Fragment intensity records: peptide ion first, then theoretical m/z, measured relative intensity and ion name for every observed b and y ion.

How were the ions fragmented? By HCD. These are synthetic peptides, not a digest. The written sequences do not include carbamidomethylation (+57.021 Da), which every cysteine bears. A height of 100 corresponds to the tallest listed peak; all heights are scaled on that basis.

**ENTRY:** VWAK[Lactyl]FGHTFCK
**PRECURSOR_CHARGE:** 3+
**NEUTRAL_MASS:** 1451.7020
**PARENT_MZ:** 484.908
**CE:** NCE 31
147.113 | 100 (y1)
286.155 | 34 (b2)
307.143 | 2 (y2)
357.192 | 3 (b3)
375.174 | 10 (y6^2)
381.203 | 3 (b6^2)
548.766 | 13 (y8^2)
653.805 | 3 (b10^2)
749.340 | 9 (y6)
896.408 | 1 (y7)

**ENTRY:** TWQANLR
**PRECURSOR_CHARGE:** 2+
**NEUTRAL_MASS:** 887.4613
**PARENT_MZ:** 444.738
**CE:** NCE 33
175.119 | 13 (y1)
288.134 | 16 (b2)
288.203 | 4 (y2)
394.214 | 1 (y6^2)
402.246 | 6 (y3)
416.193 | 1 (b3)
473.283 | 36 (y4)
601.342 | 100 (y5)
787.421 | 5 (y6)

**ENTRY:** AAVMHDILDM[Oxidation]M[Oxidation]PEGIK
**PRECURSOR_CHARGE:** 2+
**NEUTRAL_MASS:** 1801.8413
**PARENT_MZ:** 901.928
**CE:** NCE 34
143.081 | 19 (b2)
147.113 | 100 (y1)
242.150 | 92 (b3)
317.218 | 28 (y3)
543.314 | 83 (y5)
625.276 | 73 (b6)
738.360 | 41 (b7)
1113.507 | 28 (b10)

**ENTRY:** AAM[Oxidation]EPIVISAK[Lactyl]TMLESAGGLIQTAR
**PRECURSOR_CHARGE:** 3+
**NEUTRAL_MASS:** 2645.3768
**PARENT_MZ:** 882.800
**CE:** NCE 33
143.081 | 19 (b2)
175.119 | 100 (y1)
475.262 | 20 (y4)
588.346 | 37 (y5)
815.473 | 55 (y8)
886.510 | 23 (y9)
973.543 | 49 (y10)
1102.585 | 35 (y11)
1215.669 | 16 (y12)
1447.757 | 27 (y14)

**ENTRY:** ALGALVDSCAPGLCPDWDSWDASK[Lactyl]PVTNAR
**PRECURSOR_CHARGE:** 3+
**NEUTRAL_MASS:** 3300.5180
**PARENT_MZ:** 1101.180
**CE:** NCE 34
175.119 | 17 (y1)
185.128 | 3 (b2)
242.150 | 9 (b3)
246.156 | 6 (y2)
313.187 | 12 (b4)
329.188 | 3 (y6^2)
360.199 | 7 (y3)
426.271 | 10 (b5)
461.247 | 16 (y4)
525.340 | 5 (b6)
560.315 | 3 (y5)
657.368 | 100 (y6)
857.484 | 14 (y7)
944.516 | 24 (y8)
1015.553 | 22 (y9)
1130.580 | 27 (y10)
1316.659 | 9 (y11)
1403.691 | 13 (y12)
1438.634 | 8 (y25^2)
1518.718 | 9 (y13)
1916.877 | 4 (y16)

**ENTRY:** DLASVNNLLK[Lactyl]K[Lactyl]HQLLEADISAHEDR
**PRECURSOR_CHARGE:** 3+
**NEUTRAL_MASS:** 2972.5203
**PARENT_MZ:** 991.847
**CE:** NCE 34
175.119 | 70 (y1)
229.118 | 100 (b2)
290.146 | 12 (y2)
300.155 | 33 (b3)
387.187 | 17 (b4)
419.188 | 7 (y3)
556.247 | 15 (y4)
627.284 | 10 (y5)
714.317 | 20 (y6)
827.401 | 35 (y7)
917.458 | 12 (y15^2)
942.428 | 23 (y8)
1013.465 | 31 (y9)
1017.516 | 16 (y16^2)
1074.058 | 14 (y17^2)
1074.071 | 14 (b18^2)
1130.600 | 8 (y18^2)
1130.613 | 8 (b19^2)
1142.507 | 46 (y10)
1244.643 | 16 (y20^2)
1255.591 | 37 (y11)
1337.693 | 10 (y22^2)
1368.675 | 25 (y12)
1496.734 | 18 (y13)
1633.793 | 34 (y14)

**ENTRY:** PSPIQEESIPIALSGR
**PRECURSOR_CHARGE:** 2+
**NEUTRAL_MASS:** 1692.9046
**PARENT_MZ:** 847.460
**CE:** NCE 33
175.119 | 55 (y1)
185.092 | 33 (b2)
232.140 | 6 (y2)
282.145 | 11 (b3)
319.172 | 22 (y3)
395.229 | 14 (b4)
432.257 | 10 (y4)
503.294 | 16 (y5)
523.287 | 7 (b5)
652.330 | 5 (b6)
713.430 | 100 (y7)
826.515 | 9 (y8)
913.547 | 28 (y9)
1042.589 | 25 (y10)
1171.632 | 19 (y11)
1299.690 | 10 (y12)

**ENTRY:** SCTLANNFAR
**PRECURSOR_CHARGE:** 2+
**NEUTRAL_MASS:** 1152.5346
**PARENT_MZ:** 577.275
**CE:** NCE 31
175.119 | 35 (y1)
246.156 | 10 (y2)
248.070 | 49 (b2)
349.118 | 29 (b3)
393.224 | 11 (y3)
403.219 | 6 (y7^2)
462.202 | 3 (b4)
507.267 | 12 (y4)
533.759 | 1 (y9^2)
621.310 | 56 (y5)
692.347 | 94 (y6)
805.432 | 80 (y7)
906.479 | 100 (y8)

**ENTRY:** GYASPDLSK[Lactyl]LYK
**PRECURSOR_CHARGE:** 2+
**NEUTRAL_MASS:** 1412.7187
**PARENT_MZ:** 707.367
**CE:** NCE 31
147.113 | 95 (y1)
221.092 | 100 (b2)
292.129 | 30 (b3)
310.176 | 23 (y2)
379.161 | 11 (b4)
423.260 | 7 (y3)
476.214 | 2 (b5)
496.240 | 23 (b9^2)
518.290 | 45 (y8^2)
561.806 | 8 (y9^2)
597.324 | 5 (y10^2)
623.376 | 11 (y4)
710.408 | 9 (y5)
791.357 | 1 (b8)
823.492 | 19 (y6)
938.519 | 13 (y7)
1035.572 | 62 (y8)
1122.604 | 25 (y9)
1193.641 | 26 (y10)

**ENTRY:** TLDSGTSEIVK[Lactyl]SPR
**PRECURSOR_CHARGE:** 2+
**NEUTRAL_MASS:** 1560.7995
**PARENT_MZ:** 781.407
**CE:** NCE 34
175.119 | 34 (y1)
215.139 | 47 (b2)
272.172 | 26 (y2)
330.166 | 30 (b3)
359.204 | 64 (y3)
417.198 | 5 (b4)
559.320 | 55 (y4)
658.388 | 62 (y5)
771.472 | 48 (y6)
900.515 | 41 (y7)
987.547 | 89 (y8)
1088.595 | 34 (y9)
1145.616 | 52 (y10)
1232.648 | 57 (y11)
1347.675 | 100 (y12)

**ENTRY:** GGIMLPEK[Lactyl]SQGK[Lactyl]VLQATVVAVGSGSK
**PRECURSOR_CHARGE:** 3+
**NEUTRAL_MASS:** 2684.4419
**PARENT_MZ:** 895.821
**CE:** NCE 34
147.113 | 12 (y1)
228.134 | 100 (b3)
234.145 | 9 (y2)
291.166 | 17 (y3)
359.175 | 69 (b4)
378.198 | 26 (y4)
435.220 | 87 (y5)
472.259 | 35 (b5)
534.288 | 58 (y6)
552.306 | 3 (y12^2)
569.312 | 3 (b6)
605.325 | 77 (y7)
698.354 | 6 (b7)
704.394 | 90 (y8)
803.462 | 33 (y9)
898.470 | 11 (b8)
904.510 | 67 (y10)
975.547 | 74 (y11)
985.502 | 4 (b9)
1103.605 | 42 (y12)
1107.602 | 5 (y21^2)
1113.561 | 9 (b10)
1170.582 | 7 (b11)
1216.690 | 39 (y13)
1315.758 | 13 (y14)
1370.698 | 10 (b12)
1469.767 | 9 (b13)
1572.896 | 6 (y16)

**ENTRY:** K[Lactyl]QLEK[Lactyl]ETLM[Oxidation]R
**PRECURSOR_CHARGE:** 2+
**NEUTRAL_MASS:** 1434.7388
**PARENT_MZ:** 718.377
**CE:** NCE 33
175.119 | 18 (y1)
322.154 | 8 (y2)
329.182 | 100 (b2)
433.226 | 2 (y6^2)
435.238 | 10 (y3)
442.266 | 34 (b3)
536.286 | 24 (y4)
554.289 | 5 (y8^2)
571.309 | 10 (b4)
618.319 | 1 (y9^2)
665.329 | 27 (y5)
865.445 | 37 (y6)
900.467 | 1 (b6)
994.487 | 51 (y7)
1107.571 | 94 (y8)
1235.630 | 14 (y9)

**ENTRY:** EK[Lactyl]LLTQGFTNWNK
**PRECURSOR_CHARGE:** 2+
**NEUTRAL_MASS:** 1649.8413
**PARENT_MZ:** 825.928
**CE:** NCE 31
147.113 | 16 (y1)
261.156 | 34 (y2)
330.166 | 100 (b2)
393.224 | 1 (b6^2)
405.201 | 2 (y6^2)
443.250 | 63 (b3)
447.235 | 19 (y3)
497.741 | 1 (y8^2)
548.265 | 5 (y9^2)
556.334 | 11 (b4)
561.278 | 21 (y4)
602.814 | 1 (b10^2)
657.382 | 1 (b5)
661.349 | 1 (y11^2)
662.326 | 25 (y5)
761.407 | 1 (y12^2)
785.440 | 1 (b6)
809.394 | 10 (y6)
842.462 | 1 (b7)
866.416 | 55 (y7)
994.474 | 16 (y8)
1095.522 | 59 (y9)
1204.621 | 1 (b10)
1208.606 | 35 (y10)
1321.690 | 24 (y11)